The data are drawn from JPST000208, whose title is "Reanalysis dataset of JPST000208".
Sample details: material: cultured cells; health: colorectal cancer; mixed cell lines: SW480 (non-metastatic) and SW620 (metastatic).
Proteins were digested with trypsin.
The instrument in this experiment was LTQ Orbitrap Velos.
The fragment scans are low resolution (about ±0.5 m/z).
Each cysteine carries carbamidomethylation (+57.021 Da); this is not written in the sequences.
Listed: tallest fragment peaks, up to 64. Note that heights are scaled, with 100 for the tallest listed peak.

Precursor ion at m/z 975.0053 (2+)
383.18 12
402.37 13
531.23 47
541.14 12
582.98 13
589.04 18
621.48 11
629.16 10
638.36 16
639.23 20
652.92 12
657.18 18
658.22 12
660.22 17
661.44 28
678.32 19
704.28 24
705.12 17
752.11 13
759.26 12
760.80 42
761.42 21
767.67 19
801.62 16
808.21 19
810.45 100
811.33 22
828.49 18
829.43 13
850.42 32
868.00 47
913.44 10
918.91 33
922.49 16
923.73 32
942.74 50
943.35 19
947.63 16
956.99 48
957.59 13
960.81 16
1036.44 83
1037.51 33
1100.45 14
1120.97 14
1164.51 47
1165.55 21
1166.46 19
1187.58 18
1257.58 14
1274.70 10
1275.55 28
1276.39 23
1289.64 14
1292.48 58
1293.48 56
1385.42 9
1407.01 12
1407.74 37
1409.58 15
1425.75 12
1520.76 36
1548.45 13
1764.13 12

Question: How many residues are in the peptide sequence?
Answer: The peptide is 16 residues long.

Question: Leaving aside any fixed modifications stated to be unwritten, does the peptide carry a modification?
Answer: No, there is none to report.

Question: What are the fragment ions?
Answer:
| m/z | ion |
|---|---|
| 531.23 | y4 |
| 582.98 | y9++ |
| 639.23 | b6-H2O |
| 657.18 | b6 |
| 660.22 | y5 |
| 704.28 | y11++ |
| 759.26 | y6 |
| 760.80 | y12++ |
| 810.45 | y13++ |
| 868.00 | y14++ |
| 913.44 | b8 |
| 918.91 | y15++ |
| 922.49 | y7 |
| 1036.44 | y8 |
| 1037.51 | y8 isotope |
| 1164.51 | y9 |
| 1165.55 | y9 isotope |
| 1275.55 | y10-NH3 |
| 1276.39 | y10-NH3 isotope |
| 1289.64 | b11 |
| 1292.48 | y10 |
| 1293.48 | y10 isotope |
| 1407.74 | y11 |
| 1520.76 | y12 |

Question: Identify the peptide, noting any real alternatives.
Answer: ITDVLDQKNYVEELNR
Confidence in the match: 0.99
Next best: none

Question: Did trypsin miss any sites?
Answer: 1 (after K8).

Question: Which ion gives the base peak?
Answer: What appears at m/z 810.45 is y13++, namely the last 13 residues (VLDQKNYVEELNR), charge 2+.